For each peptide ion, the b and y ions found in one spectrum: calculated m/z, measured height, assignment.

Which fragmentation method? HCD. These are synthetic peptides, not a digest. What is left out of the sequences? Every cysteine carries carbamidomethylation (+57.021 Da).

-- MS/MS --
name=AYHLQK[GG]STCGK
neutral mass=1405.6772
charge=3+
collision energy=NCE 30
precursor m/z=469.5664
147.113 | 130 [y(1)]; 204.134 | 250 [y(2)]; 235.108 | 60 [b(2)]; 364.165 | 300 [y(3)]
372.167 | 510 [b(3)]; 397.695 | 60 [y(6)^2]; 428.227 | 60 [b(6)^2]; 465.213 | 500 [y(4)]
485.251 | 250 [b(4)]; 518.266 | 90 [y(8)^2]; 552.245 | 1000 [y(5)]; 586.796 | 430 [y(9)^2]
613.309 | 340 [b(5)]; 668.327 | 190 [y(10)^2]; 794.383 | 140 [y(6)]; 922.441 | 60 [y(7)]
1035.525 | 80 [y(8)]

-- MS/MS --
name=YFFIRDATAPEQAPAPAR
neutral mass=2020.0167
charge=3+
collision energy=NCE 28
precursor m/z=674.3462
172.108 | 10 [y(3)^2]; 175.119 | 50 [y(1)]; 256.153 | 180 [y(5)^2]; 291.672 | 20 [y(6)^2]
311.139 | 100 [b(2)]; 343.209 | 90 [y(3)]; 414.246 | 50 [y(4)]; 458.207 | 20 [b(3)]
468.749 | 330 [y(9)^2]; 504.267 | 40 [y(10)^2]; 511.299 | 1000 [y(5)]; 582.336 | 220 [y(6)]
591.801 | 10 [b(10)^2]; 656.322 | 50 [b(11)^2]; 710.394 | 170 [y(7)]; 720.351 | 30 [b(12)^2]
725.873 | 20 [y(14)^2]; 755.870 | 70 [b(13)^2]; 782.416 | 30 [y(15)^2]; 839.437 | 60 [y(8)]
855.950 | 140 [y(16)^2]; 913.457 | 20 [b(7)]; 929.484 | 20 [y(17)^2]; 936.490 | 140 [y(9)]
1007.527 | 10 [y(10)]; 1014.504 | 80 [b(8)]; 1085.542 | 500 [b(9)]; 1311.637 | 60 [b(11)]
1510.733 | 40 [b(13)]

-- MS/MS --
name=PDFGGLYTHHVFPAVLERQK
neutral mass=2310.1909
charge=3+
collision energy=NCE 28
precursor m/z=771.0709
147.113 | 40 [y(1)]; 213.087 | 830 [b(2)]; 360.155 | 180 [b(3)]; 417.177 | 30 [b(4)]
431.272 | 70 [y(3)]; 470.782 | 380 [y(8)^2]; 474.198 | 20 [b(5)]; 544.317 | 160 [y(9)^2]
560.315 | 40 [y(4)]; 563.259 | 470 [b(10)^2]; 587.282 | 120 [b(6)]; 612.793 | 530 [b(11)^2]
662.380 | 110 [y(11)^2]; 673.399 | 130 [y(5)]; 686.328 | 650 [b(12)^2]; 730.910 | 110 [y(12)^2]
750.346 | 60 [b(7)]; 770.373 | 90 [b(14)^2]; 772.468 | 40 [y(6)]; 781.434 | 140 [y(13)^2]
843.505 | 110 [y(7)]; 862.965 | 290 [y(14)^2]; 919.507 | 80 [y(15)^2]; 940.557 | 1000 [y(8)]
948.018 | 200 [y(16)^2]; 976.529 | 560 [y(17)^2]; 988.452 | 130 [b(9)]; 1050.063 | 690 [y(18)^2]
1087.626 | 540 [y(9)]; 1107.576 | 410 [y(19)^2]; 1125.511 | 90 [b(10)]; 1186.694 | 180 [y(10)]
1224.580 | 40 [b(11)]; 1323.753 | 40 [y(11)]; 1371.648 | 100 [b(12)]

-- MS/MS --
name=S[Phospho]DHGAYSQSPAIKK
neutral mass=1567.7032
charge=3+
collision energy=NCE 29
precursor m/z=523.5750
147.113 | 100 [y(1)]; 275.208 | 180 [y(2)]; 278.694 | 480 [y(5)^2]; 322.211 | 160 [y(6)^2]
386.240 | 20 [y(7)^2]; 388.292 | 80 [y(3)]; 399.626 | 40 [b(7)^2]; 420.091 | 20 [b(3)]
429.756 | 40 [y(8)^2]; 459.329 | 130 [y(4)]; 463.656 | 20 [b(8)^2]; 477.113 | 30 [b(4)]
511.287 | 20 [y(9)^2]; 548.150 | 140 [b(5)]; 556.382 | 1000 [y(5)]; 575.317 | 50 [y(11)^2]
643.414 | 580 [y(6)]; 643.846 | 30 [y(12)^2]; 711.213 | 200 [b(6)]; 771.472 | 60 [y(7)]
798.245 | 70 [b(7)]; 858.504 | 50 [y(8)]; 926.304 | 60 [b(8)]; 1013.336 | 20 [b(9)]

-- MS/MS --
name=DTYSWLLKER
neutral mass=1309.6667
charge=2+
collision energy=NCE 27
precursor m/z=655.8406
175.119 | 230 [y(1)]; 217.082 | 260 [b(2)]; 304.162 | 210 [y(2)]; 380.145 | 140 [b(3)]
422.756 | 160 [y(6)^2]; 432.257 | 410 [y(3)]; 466.272 | 440 [y(7)^2]; 467.177 | 240 [b(4)]
545.341 | 690 [y(4)]; 547.803 | 1000 [y(8)^2]; 598.327 | 610 [y(9)^2]; 653.257 | 70 [b(5)]
658.425 | 930 [y(5)]; 766.341 | 120 [b(6)]; 844.504 | 720 [y(6)]; 879.425 | 40 [b(7)]
931.536 | 970 [y(7)]; 1094.599 | 350 [y(8)]; 1136.562 | 90 [b(9)]